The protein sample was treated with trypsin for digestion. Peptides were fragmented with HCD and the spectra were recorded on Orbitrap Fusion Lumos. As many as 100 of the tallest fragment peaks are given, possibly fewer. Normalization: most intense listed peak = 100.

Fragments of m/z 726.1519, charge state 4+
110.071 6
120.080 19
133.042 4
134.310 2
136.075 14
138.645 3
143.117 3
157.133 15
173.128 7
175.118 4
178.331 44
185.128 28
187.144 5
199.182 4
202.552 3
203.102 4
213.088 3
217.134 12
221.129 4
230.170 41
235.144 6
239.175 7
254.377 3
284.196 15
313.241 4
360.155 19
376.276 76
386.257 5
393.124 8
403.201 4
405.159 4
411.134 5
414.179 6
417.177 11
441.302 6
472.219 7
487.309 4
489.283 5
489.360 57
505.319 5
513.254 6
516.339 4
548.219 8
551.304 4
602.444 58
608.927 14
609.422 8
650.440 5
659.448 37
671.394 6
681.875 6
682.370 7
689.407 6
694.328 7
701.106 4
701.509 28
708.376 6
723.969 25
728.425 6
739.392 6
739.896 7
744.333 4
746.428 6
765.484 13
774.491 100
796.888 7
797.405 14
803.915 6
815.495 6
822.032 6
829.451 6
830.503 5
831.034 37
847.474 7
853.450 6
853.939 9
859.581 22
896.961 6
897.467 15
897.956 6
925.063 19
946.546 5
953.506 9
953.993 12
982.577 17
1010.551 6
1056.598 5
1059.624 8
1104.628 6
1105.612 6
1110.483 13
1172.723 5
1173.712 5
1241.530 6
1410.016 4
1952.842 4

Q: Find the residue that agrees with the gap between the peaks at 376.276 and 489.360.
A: The separation is 113.084, consistent with leucine or isoleucine (L/I) at residue mass 113.084.

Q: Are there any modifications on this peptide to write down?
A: Yes, it has carbamidomethylation on C6, a TMT 6/10/11-plex tag on K16 and a TMT 6/10/11-plex tag on K22.

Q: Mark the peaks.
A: 120.080 -> imm F, 133.042 -> imm C(cam), 136.075 -> imm Y, 157.133 -> a2, 185.128 -> b2, 230.170 -> cleaved tag, 284.196 -> b3, 360.155 -> internal-PFD, 376.276 -> y1, 393.124 -> internal-YSC(cam)-H2O, 403.201 -> internal-GMIT, 405.159 -> internal-C(cam)PF, 411.134 -> internal-YSC(cam), 417.177 -> internal-PFDG, 489.360 -> y2, 548.219 -> internal-PFDGM, 602.444 -> y3, 608.927 -> y7++, 650.440 -> y8-H2O++, 659.448 -> y8++, 689.407 -> internal-TETK(tmt), 694.328 -> b6, 701.509 -> y4, 723.969 -> y9++, 765.484 -> y10-H2O++, 774.491 -> y10++, 822.032 -> y11-H2O++, 831.034 -> y11++, 859.581 -> y6, 925.063 -> y13++, 982.577 -> y14++, 1110.483 -> b10, 1241.530 -> b11

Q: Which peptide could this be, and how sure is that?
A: IAVYSC(cam)PFDGMITETK(tmt)GTVLIK(tmt)
Probability: 0.99
Could also be: n/a